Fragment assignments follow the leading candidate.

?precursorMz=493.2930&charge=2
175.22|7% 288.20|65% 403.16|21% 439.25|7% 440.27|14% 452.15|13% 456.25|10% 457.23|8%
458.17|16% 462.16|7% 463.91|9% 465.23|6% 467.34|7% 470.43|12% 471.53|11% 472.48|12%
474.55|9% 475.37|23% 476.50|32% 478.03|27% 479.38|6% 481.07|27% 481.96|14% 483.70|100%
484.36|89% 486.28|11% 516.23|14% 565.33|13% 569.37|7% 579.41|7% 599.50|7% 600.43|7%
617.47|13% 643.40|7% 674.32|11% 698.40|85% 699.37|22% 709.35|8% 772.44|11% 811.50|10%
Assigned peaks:
ion	m/z
y1	175.22
y2	288.20
y5	643.40
y6	772.44
b3	456.25
b4	569.37
b5	698.40
b6	811.50
b3-NH3	439.25
parent-H2O(2+)	484.36
b5 M+1	699.37
Interpretation: [+57.0215]-RELIELR
Certainty: 0.75
Measured neutral mass: 984.571 Da

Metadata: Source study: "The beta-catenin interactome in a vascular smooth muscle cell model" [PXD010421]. organism=Rattus norvegicus. Conditions of this sample: strain: A10 (ATCC CRL-1476); material: aortic vascular smooth muscle cells; medium: high glucose DMEM with 10% fetal bovine serum; treatment: rabbit serum control pull-down; extract: immunoprecipitate eluate. Proteolytic enzyme: trypsin. Fragmentation by CID; spectra measured on LTQ Orbitrap Elite. Fragment m/z values are accurate only to about 0.5.